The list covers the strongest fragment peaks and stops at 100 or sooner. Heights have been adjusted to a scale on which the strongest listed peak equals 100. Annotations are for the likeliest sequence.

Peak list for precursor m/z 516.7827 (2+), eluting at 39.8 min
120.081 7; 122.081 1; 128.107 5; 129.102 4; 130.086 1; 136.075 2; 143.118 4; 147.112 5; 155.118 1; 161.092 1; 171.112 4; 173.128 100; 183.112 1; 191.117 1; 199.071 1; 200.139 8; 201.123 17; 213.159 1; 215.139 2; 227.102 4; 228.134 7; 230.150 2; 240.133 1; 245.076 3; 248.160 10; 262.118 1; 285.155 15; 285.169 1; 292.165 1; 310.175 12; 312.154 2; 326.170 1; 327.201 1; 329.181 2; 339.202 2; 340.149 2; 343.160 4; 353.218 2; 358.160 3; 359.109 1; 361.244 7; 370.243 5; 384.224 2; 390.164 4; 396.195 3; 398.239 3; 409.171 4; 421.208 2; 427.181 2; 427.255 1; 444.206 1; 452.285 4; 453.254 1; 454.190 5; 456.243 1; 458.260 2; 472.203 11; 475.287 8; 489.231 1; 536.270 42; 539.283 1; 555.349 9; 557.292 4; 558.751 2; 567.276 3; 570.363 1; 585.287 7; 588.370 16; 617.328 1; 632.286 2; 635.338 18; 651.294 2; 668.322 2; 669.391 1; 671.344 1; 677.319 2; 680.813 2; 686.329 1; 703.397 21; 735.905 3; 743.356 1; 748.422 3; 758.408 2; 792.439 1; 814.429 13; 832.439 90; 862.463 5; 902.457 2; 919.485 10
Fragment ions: 147.11 -> y(1) | 248.16 -> y(2) | 361.24 -> y(3) | 475.29 -> y(4) | 588.37 -> y(5) | 703.40 -> y(6) | 832.44 -> y(7) | 201.12 -> b(2) | 129.10 -> y(1)-H2O | 130.09 -> y(1)-NH3 | 230.15 -> y(2)-H2O | 458.26 -> y(4)-NH3 | 570.36 -> y(5)-H2O | 814.43 -> y(7)-H2O | 183.11 -> b(2)-H2O | 312.15 -> b(3)-H2O | 427.18 -> b(4)-H2O | 173.13 -> a(2) | 200.14 -> internal-LN-CO | 215.14 -> internal-IT | 228.13 -> internal-LN | 245.08 -> internal-ED | 329.18 -> internal-NIT | 340.15 -> internal-IED-H2O | 343.16 -> internal-DLN | 358.16 -> internal-IED | 456.24 -> internal-DLNI | 472.20 -> internal-EDLN
Match: SIEDLNITK (0.99)
Mods: none
Elemental formula: C44H77N11O17
Calculated mass: 1031.5499 Da
Precursor mass error: +0.9 ppm
Matched intensity: 59%
Order not fixed by the main ion series: S1-I2

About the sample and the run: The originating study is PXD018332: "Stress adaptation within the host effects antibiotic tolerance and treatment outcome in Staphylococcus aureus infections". The sample comes from Staphylococcus aureus. Conditions of this sample: extract: insoluble protein fraction, trypsin digest. The protein sample was treated with trypsin for digestion. The mass spectrometer was Q Exactive.